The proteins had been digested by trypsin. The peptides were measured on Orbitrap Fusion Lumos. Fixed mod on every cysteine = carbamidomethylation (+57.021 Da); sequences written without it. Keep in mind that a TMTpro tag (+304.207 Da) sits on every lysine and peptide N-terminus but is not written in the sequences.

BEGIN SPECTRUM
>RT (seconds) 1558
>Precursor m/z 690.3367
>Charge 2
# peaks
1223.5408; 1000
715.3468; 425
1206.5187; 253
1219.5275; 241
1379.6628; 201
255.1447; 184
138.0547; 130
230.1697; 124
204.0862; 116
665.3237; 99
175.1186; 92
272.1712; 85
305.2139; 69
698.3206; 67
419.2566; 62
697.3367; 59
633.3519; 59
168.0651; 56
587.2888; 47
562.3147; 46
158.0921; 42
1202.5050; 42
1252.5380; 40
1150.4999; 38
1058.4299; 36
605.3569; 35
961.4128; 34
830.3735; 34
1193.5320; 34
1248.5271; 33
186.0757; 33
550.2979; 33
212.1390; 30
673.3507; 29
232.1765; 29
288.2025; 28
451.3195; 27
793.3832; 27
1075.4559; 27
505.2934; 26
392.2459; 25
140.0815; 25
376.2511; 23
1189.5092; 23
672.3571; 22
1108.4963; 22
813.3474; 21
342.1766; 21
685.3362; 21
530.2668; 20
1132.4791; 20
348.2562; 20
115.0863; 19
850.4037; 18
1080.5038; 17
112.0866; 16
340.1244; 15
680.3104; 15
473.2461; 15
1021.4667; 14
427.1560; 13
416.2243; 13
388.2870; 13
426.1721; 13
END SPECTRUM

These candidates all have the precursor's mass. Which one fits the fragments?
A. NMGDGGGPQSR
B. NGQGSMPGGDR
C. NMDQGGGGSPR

Candidate C. Matched ions (b and y): 5 for A, 3 for B and 16 for C.

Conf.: very strong, 99%
Marked peaks:
  112.0866 imm R-17
  158.0921 y1-17
  175.1186 y1
  255.1447 y2-17
  272.1712 y2
  305.2139 cleaved tag
  342.1766 y3-17
  416.2243 y4
  419.2566 b1
  473.2461 y5
  530.2668 y6
  550.2979 b2
  587.2888 y7
  665.3237 b3
  697.3367 y8-18
  698.3206 y8-17
  715.3468 y8
  793.3832 b4
  813.3474 y9-17
  830.3735 y9
  850.4037 b5
  961.4128 y10
  1021.4667 b8
  1080.5038 a9
  1108.4963 b9
  1379.6628 precursor